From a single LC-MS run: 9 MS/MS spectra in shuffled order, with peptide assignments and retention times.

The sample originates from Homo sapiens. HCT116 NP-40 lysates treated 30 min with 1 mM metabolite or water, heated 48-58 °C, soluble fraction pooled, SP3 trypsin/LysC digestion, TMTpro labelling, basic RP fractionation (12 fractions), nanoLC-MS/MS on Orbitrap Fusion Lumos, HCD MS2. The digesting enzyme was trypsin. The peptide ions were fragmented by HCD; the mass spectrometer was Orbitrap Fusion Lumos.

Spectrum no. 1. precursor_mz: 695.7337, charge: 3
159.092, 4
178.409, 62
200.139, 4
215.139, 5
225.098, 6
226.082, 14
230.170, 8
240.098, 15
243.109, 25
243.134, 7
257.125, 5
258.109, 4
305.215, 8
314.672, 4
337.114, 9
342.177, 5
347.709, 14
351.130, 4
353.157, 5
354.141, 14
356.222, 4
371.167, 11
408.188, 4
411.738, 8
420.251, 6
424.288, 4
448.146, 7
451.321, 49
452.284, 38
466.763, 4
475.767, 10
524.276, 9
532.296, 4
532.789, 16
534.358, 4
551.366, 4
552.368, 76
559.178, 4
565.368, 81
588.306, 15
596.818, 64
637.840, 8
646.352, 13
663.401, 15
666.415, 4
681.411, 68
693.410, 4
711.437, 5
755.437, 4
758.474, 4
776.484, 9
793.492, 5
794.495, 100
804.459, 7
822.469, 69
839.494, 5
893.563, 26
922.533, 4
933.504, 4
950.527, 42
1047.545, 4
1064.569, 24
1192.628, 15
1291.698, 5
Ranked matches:
1) (tmtpro)-FLEQQNQVLETK(tmtpro), probability 99%
Fragment annotation: 451.321 (y1), 552.368 (y2), 681.411 (y3), 794.495 (y4), 893.563 (y5), 452.284 (b1), 565.368 (b2), 822.469 (b4), 950.527 (b5), 1064.569 (b6), 1192.628 (b7), 1291.698 (b8), 534.358 (y2-H2O), 663.401 (y3-H2O), 776.484 (y4-H2O), 804.459 (b4-H2O), 933.504 (b5-NH3), 1047.545 (b6-NH3), 424.288 (a1), 666.415 (a3), 922.533 (a5), 215.139 (int. LE-CO), 240.098 (int. EQ-H2O), 243.109 (int. QN), 243.134 (int. LE), 257.125 (int. QQ), 258.109 (int. EQ), 342.177 (int. NQV), 371.167 (int. QQN), 305.215 (whole tag)
Recorded at 52.0 min

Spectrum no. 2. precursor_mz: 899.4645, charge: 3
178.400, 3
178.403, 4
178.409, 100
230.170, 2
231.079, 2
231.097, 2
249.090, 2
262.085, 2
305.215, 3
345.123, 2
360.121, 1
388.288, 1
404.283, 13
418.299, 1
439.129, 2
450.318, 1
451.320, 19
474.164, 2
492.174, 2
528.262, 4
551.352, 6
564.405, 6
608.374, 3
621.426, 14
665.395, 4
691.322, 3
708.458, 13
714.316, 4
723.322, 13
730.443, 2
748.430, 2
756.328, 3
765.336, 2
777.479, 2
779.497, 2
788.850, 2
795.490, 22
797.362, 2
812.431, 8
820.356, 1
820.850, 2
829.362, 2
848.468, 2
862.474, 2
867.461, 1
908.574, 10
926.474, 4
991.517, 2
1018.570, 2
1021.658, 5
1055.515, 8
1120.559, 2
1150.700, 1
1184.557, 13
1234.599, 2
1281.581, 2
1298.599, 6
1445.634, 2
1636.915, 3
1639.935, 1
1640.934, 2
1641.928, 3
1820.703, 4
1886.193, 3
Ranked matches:
1) (tmtpro)-VFGGM(ox)NEENM(ox)TELLSSGLK(tmtpro), probability 99%
Fragment annotation: 451.320 (y1), 564.405 (y2), 621.426 (y3), 708.458 (y4), 795.490 (y5), 908.574 (y6), 1021.658 (y7), 1150.700 (y8), 404.283 (b1), 551.352 (b2), 608.374 (b3), 665.395 (b4), 812.431 (b5), 926.474 (b6), 1055.515 (b7), 1184.557 (b8), 1298.599 (b9), 1445.634 (b10), 777.479 (y5-H2O), 748.430 (b5-CH4SO), 862.474 (b6-CH4SO), 991.517 (b7-CH4SO), 1120.559 (b8-CH4SO), 1234.599 (b9-CH4SO), 1281.581 (b9-NH3), 231.079 (int. M(ox)T-H2O), 231.097 (int. TE), 249.090 (int. M(ox)T), 262.085 (int. M(ox)N), 492.174 (int. ENM(ox)T), 305.215 (whole tag)
Recorded at 69.7 min

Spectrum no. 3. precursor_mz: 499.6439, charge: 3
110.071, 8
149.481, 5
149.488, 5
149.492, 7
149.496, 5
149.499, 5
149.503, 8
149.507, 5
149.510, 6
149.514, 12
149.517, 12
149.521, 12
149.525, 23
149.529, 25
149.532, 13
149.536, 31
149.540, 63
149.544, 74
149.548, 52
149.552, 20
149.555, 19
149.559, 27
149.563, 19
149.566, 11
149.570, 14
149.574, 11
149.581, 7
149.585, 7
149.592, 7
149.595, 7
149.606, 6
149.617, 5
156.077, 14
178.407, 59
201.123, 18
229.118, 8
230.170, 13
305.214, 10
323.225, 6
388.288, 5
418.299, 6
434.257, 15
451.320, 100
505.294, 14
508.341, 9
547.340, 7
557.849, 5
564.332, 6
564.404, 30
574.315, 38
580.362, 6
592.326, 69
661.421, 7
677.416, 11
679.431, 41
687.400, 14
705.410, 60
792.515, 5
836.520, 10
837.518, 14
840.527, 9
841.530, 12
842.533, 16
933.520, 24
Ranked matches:
1) (tmtpro)-EASLLDLK(tmtpro), probability 99%
Fragment annotation: 451.320 (y1), 564.404 (y2), 679.431 (y3), 792.515 (y4), 434.257 (b1), 505.294 (b2), 592.326 (b3), 705.410 (b4), 933.520 (b6), 661.421 (y3-H2O), 574.315 (b3-H2O), 687.400 (b4-H2O), 564.332 (a3), 677.416 (a4), 305.214 (whole tag)
Recorded at 59.5 min

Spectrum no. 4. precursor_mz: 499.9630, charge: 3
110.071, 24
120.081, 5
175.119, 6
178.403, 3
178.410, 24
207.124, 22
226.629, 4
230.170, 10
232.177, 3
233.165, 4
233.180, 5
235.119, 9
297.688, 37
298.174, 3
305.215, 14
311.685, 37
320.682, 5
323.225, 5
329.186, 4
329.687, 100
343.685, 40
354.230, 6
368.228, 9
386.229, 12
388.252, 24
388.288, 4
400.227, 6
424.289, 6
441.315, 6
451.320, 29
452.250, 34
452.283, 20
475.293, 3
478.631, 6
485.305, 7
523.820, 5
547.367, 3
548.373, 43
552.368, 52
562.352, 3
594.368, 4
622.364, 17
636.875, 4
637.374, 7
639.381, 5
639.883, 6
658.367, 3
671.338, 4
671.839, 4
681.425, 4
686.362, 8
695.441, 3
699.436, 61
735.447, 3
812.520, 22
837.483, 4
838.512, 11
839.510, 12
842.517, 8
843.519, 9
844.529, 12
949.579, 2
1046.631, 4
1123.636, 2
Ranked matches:
1) (tmtpro)-M(ox)PHLFTK(tmtpro), probability 99%
Fragment annotation: 451.320 (y1), 552.368 (y2), 699.436 (y3), 812.520 (y4), 949.579 (y5), 475.293 (y5++), 1046.631 (y6), 523.820 (y6++), 452.250 (b1), 686.362 (b3), 343.685 (b3++), 400.227 (b4++), 681.425 (y3-H2O), 485.305 (b2-CH4SO), 622.364 (b3-CH4SO), 735.447 (b4-CH4SO), 658.367 (a3), 478.631 (prec-CH4SO+++), 110.071 (immonium H), 120.081 (immonium F), 305.215 (whole tag)
Recorded at 22.5 min

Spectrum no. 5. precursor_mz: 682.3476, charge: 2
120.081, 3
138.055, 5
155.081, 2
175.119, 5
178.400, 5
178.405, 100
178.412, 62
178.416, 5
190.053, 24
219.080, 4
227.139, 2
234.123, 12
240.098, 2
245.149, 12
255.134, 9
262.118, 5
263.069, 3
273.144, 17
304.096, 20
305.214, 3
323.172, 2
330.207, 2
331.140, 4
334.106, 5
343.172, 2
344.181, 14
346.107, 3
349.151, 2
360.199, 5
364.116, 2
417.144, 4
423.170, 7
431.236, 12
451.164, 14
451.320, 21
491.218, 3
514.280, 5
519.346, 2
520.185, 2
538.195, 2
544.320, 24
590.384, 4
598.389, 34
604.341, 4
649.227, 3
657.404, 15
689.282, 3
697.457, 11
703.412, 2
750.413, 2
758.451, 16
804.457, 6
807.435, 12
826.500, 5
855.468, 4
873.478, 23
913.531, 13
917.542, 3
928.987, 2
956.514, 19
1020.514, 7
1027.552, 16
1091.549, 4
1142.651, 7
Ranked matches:
1) (ac)-M(ox)NFSEVFK(tmtpro), probability 99%
Fragment annotation: 451.320 (y1), 598.389 (y2), 697.457 (y3), 826.500 (y4), 913.531 (y5), 190.053 (b1), 304.096 (b2), 451.164 (b3), 538.195 (b4), 240.098 (b2-CH4SO), 520.185 (b4-H2O), 649.227 (b5-H2O), 423.170 (a3), 331.140 (int. NFS-H2O), 349.151 (int. NFS), 120.081 (immonium F), 305.214 (whole tag)
Recorded at 57.7 min

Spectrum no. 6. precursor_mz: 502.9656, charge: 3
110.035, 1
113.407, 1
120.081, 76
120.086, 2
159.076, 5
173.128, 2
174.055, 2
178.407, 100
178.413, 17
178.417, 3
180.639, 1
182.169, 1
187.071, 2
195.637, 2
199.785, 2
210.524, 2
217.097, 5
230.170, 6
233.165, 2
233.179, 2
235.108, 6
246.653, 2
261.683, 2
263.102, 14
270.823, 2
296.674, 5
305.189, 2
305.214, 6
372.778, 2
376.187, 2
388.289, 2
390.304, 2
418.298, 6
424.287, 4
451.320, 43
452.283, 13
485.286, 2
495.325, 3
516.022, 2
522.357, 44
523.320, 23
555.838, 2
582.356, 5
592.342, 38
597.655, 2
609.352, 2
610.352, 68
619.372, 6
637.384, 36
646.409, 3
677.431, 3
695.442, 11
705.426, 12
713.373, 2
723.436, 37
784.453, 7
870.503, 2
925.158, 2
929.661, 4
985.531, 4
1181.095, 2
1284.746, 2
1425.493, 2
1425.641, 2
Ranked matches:
1) (tmtpro)-FASLFDAK(tmtpro), probability 99%
Fragment annotation: 451.320 (y1), 522.357 (y2), 261.683 (y2++), 637.384 (y3), 784.453 (y4), 452.283 (b1), 523.320 (b2), 610.352 (b3), 723.436 (b4), 870.503 (b5), 985.531 (b6), 619.372 (y3-H2O), 592.342 (b3-H2O), 705.426 (b4-H2O), 424.287 (a1), 495.325 (a2), 582.356 (a3), 695.442 (a4), 159.076 (int. AS), 187.071 (int. DA), 235.108 (int. FD-CO), 263.102 (int. FD), 376.187 (int. LFD), 120.081 (immonium F), 305.214 (whole tag)
Recorded at 76.2 min

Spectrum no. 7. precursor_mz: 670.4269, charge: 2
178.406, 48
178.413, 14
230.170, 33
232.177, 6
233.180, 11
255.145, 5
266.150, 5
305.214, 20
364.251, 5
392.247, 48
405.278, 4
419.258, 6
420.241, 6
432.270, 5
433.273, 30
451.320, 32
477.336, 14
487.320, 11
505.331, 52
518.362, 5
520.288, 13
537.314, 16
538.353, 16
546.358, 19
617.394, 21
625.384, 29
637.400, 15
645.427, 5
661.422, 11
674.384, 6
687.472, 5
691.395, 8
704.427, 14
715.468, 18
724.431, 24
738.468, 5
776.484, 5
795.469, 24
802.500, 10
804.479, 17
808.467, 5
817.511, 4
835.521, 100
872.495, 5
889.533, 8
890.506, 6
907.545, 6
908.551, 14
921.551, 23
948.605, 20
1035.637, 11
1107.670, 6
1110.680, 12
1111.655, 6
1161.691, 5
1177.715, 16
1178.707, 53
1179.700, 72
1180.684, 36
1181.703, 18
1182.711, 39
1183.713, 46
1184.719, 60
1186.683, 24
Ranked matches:
1) (tmtpro)-SLPLSSK(tmtpro), probability 99%
Fragment annotation: 451.320 (y1), 538.353 (y2), 625.384 (y3), 738.468 (y4), 835.521 (y5), 948.605 (y6), 392.247 (b1), 505.331 (b2), 715.468 (b4), 802.500 (b5), 889.533 (b6), 817.511 (y5-H2O), 487.320 (b2-H2O), 364.251 (a1), 477.336 (a2), 687.472 (a4), 661.422 (prec-H2O++), 305.214 (whole tag)
Recorded at 30.0 min

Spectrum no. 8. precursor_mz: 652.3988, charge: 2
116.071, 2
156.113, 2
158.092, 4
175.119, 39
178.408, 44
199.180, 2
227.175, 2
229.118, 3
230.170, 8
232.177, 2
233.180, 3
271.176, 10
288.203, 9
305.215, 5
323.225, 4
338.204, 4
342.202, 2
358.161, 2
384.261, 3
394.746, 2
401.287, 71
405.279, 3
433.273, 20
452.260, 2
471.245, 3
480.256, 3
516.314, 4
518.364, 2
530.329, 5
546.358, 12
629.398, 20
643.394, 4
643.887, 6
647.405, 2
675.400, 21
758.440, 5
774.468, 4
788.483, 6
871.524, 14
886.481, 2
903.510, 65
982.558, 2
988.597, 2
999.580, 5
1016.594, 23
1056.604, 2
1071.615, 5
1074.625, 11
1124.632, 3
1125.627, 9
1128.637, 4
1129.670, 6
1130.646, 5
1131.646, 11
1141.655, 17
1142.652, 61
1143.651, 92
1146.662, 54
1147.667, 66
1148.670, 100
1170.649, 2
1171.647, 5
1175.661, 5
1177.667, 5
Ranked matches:
1) (tmtpro)-QIELDLLR, probability 99%
Fragment annotation: 175.119 (y1), 288.203 (y2), 401.287 (y3), 516.314 (y4), 629.398 (y5), 758.440 (y6), 871.524 (y7), 433.273 (b1), 546.358 (b2), 675.400 (b3), 788.483 (b4), 903.510 (b5), 1016.594 (b6), 1129.670 (b7), 158.092 (y1-NH3), 271.176 (y2-NH3), 384.261 (y3-NH3), 886.481 (b5-NH3), 405.279 (a1), 518.364 (a2), 647.405 (a3), 988.597 (a6), 643.394 (prec-H2O++), 643.887 (prec-NH3++), 342.202 (int. LDL), 358.161 (int. ELD), 471.245 (int. IELD), 305.215 (whole tag)
Recorded at 65.5 min

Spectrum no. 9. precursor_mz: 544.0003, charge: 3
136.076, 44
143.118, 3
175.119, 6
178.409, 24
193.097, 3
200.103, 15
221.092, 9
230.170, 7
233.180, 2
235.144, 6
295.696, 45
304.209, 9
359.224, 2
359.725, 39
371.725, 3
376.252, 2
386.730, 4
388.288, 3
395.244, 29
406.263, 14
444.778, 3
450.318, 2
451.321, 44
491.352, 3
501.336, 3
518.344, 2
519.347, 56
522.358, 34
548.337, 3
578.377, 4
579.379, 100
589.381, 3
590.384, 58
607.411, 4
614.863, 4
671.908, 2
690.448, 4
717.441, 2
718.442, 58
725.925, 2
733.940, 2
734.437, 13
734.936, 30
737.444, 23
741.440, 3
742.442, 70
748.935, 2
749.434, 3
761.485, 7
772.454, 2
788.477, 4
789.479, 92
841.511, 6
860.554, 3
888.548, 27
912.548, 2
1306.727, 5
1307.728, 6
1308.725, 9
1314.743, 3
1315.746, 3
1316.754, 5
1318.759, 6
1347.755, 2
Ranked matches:
1) (tmtpro)-TIAQAVYGAK(tmtpro), probability 99%
Fragment annotation: 451.321 (y1), 522.358 (y2), 579.379 (y3), 742.442 (y4), 371.725 (y4++), 841.511 (y5), 912.548 (y6), 406.263 (b1), 519.347 (b2), 590.384 (b3), 718.442 (b4), 789.479 (b5), 888.548 (b6), 501.336 (b2-H2O), 772.454 (b5-NH3), 491.352 (a2), 690.448 (a4), 761.485 (a5), 860.554 (a6), 193.097 (int. YG-CO), 200.103 (int. AQ), 221.092 (int. YG), 136.076 (immonium Y)
Recorded at 38.7 min